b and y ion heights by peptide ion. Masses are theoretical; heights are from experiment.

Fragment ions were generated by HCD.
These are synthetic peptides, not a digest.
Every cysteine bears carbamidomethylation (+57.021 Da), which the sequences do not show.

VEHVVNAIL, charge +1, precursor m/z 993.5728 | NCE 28
366.177 78 b3
465.246 93 b4
564.314 56 b5
678.357 34 b6
749.394 100 b7
765.462 12 y7
862.478 75 b8

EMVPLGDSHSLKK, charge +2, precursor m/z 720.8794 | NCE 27
147.113 4 y1
261.090 44 b2
275.208 2 y2
360.159 10 b3
436.235 1 y8^2
475.324 2 y4
492.777 2 y9^2
541.304 100 y10^2
590.838 18 y11^2
647.827 3 b12^2
656.358 2 y12^2
699.415 5 y6
871.463 12 y8
966.435 1 b9
984.547 5 y9
1081.600 84 y10
1180.668 4 y11
1294.646 1 b12

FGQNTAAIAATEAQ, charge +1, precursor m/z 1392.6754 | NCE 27
218.114 4 y2
333.156 9 b3
447.199 11 b4
448.204 9 y4
519.241 12 y5
548.246 10 b5
590.278 16 y6
619.283 30 b6
690.321 79 b7
703.362 33 y7
774.399 23 y8
803.405 100 b8
845.436 10 y9
874.442 86 b9
945.479 68 b10
1046.526 35 b11
1175.569 34 b12
1245.607 4 y13
1246.606 40 b13

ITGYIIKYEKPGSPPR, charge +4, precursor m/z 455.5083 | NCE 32
175.119 5 y1
215.139 8 b2
272.172 3 y2
305.669 71 y6^2
369.224 14 y3
369.716 7 y7^2
386.880 3 y10^3
424.575 2 y11^3
434.238 2 y8^2
435.224 15 b4
455.259 5 b12^3
456.257 13 y4
462.270 7 y12^3
513.278 29 y5
515.769 20 y9^2
516.624 12 y13^3
535.631 33 y14^3
569.314 54 y15^3
579.817 48 y10^2
610.331 100 y6
636.359 40 y11^2
692.901 22 y12^2
738.426 9 y7
774.427 8 b14^2
802.943 6 y14^2
867.468 7 y8
1030.532 9 y9
1158.627 2 y10

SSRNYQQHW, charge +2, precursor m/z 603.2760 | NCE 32
175.071 2 b2
205.097 6 y1
331.172 4 b3
342.156 31 y2
368.672 9 b6^2
432.702 6 b7^2
445.215 4 b4
470.215 10 y3
501.231 26 b8^2
559.760 1 y8^2
598.273 1 y4
608.279 10 b5
736.337 40 b6
864.396 100 b7
875.379 2 y6
1001.455 12 b8

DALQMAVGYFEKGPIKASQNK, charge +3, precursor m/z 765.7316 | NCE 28
147.113 8 y1
187.071 26 b2
261.156 3 y2
300.155 31 b3
428.214 21 b4
443.261 2 y8^2
471.772 3 y9^2
476.246 5 y4
535.819 6 y10^2
547.283 7 y5
559.254 10 b5
600.341 3 y11^2
630.292 13 b6
673.875 9 y12^2
675.378 5 y6
729.360 7 b7
755.407 13 y13^2
783.917 73 y14^2
833.452 49 y15^2
868.970 83 y16^2
885.515 5 y8
934.490 100 y17^2
942.537 14 y9
998.520 44 y18^2
1055.062 9 y19^2
1070.632 3 y10
1199.674 2 y11

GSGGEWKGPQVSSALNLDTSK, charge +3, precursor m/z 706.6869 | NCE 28
145.061 15 b2
147.113 4 y1
202.082 2 b3
234.145 6 y2
259.104 8 b4
335.193 18 y3
388.146 9 b5
395.719 1 y7^2
450.219 24 y4
474.753 2 y9^2
492.730 21 b10^2
518.269 3 y10^2
542.265 19 b11^2
563.304 18 y5
574.226 11 b6
585.781 5 b12^2
629.297 3 b13^2
664.815 2 b14^2
677.346 61 y6
680.359 3 y13^2
702.321 9 b7
759.342 6 b8
772.918 18 y15^2
790.430 63 y7
856.395 5 b9
861.468 50 y8
865.957 40 y16^2
930.479 18 y17^2
948.500 76 y9
958.989 17 y18^2
984.453 31 b10
986.474 2 b20^2
987.500 47 y19^2
1035.532 100 y10
1083.522 16 b11
1134.600 21 y11
1262.659 2 y12
1359.711 3 y13

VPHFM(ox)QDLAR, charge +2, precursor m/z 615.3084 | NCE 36
175.119 40 y1
197.128 12 b2
246.156 7 y2
334.187 25 b3
359.240 55 y3
448.718 3 y7^2
474.267 9 y4
481.256 4 b4
517.248 100 y8^2
565.774 52 y9^2
602.326 21 y5
628.291 3 b5
749.361 33 y6
871.377 1 b7
896.429 55 y7
1033.488 18 y8
1130.541 1 y9

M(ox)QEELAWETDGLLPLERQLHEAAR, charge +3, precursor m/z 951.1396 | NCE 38
175.119 41 y1
246.156 4 y2
276.101 35 b2
317.193 23 y3
405.144 25 b3
446.236 7 y4
490.773 7 y8^2
534.186 15 b4
583.295 9 y5
660.363 14 y11^2
696.379 4 y6
716.905 3 y12^2
801.957 100 y14^2
824.437 13 y7
859.471 4 y15^2
909.995 20 y16^2
974.516 14 y17^2
1067.556 13 y18^2
1103.074 16 y19^2
1159.616 6 y20^2

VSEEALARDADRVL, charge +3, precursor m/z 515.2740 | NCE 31
187.108 7 b2
387.271 3 y3
458.254 4 y8^2
514.796 6 y9^2
550.315 12 y10^2
573.336 2 y5
614.836 20 y11^2
679.357 49 y12^2
688.362 1 y6
722.873 100 y13^2

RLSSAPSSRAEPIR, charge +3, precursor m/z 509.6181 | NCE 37
175.119 95 y1
193.132 3 y3^2
270.192 2 b2
288.203 2 y2
306.677 2 b6^2
357.224 2 b3
371.222 3 y6^2
385.256 65 y3
414.738 5 y7^2
444.257 16 b4
458.254 3 y8^2
471.759 20 b9^2
506.780 12 y9^2
507.278 14 b10^2
514.298 13 y4
515.294 81 b5
542.299 7 y10^2
571.799 100 b11^2
585.336 36 y5
585.815 8 y11^2
620.326 27 b12^2
629.331 43 y12^2
676.868 26 b13^2
685.873 40 y13^2
699.378 8 b7
786.410 5 b8

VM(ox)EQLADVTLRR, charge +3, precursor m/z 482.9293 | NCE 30
175.119 6 y1
247.111 9 b2
322.714 20 y5^2
376.154 2 b3
380.227 2 y6^2
415.746 9 y7^2
472.288 18 y8^2
536.317 21 y9^2
600.838 100 y10^2
644.420 5 y5
674.356 38 y11^2
830.484 2 y7